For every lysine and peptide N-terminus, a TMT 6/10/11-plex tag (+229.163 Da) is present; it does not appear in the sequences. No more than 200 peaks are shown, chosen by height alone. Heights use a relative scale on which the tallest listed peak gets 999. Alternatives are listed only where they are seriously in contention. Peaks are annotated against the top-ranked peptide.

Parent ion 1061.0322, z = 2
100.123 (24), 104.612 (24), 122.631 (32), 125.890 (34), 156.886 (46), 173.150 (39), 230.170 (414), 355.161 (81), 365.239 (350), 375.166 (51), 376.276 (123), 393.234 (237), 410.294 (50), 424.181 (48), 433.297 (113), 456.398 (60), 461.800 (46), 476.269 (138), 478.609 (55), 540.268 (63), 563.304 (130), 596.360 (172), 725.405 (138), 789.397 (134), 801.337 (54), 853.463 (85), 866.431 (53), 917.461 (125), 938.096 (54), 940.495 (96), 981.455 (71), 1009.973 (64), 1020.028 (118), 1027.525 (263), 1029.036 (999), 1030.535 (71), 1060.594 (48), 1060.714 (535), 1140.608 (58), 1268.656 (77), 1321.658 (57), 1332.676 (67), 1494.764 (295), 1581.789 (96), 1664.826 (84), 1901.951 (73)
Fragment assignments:
376.276 → y1 +K
433.297 → y2 +G
596.360 → y3 +Y
725.405 → y4 +E
853.463 → y5 +Q
940.495 → y6 +S
1027.525 → y7 +S
1140.608 → y8 +I
1494.764 → y11 +PEQ
1581.789 → y12 +S
393.234 → b1 +Y
540.268 → b2 +M[+15.9949]
981.455 → b6
1664.826 → y13-CH4SO
476.269 → b2-CH4SO
563.304 → b3-CH4SO
789.397 → b5-CH4SO
917.461 → b6-CH4SO
1030.535 → b7-CH4SO
365.239 → a1
1029.036 → precursor-CH4SO^2+
355.161 → int(PEQ)
230.170 → whole tag
Plausible peptides: {"YM[+15.9949]SPEQISSQEYGK": "99%"}
Modified residues: oxidation on M2 | Chemical formula: C87[13C]8H147N19[15N]2O31S | Error: -0.2 ppm | Intensity explained: 72% | From protein: Interferon-induced, double-stranded RNA-activated protein kinase (EIF2AK2, A0A8C0TR41) | Species: Canis lupus | Order not shown by the fragments: P4-Q6

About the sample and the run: This one is from Canis lupus familiaris. Recorded for this sample: strain: MDCK-II. Digest: trypsin. The experiment used Orbitrap Fusion Lumos as its mass spectrometer.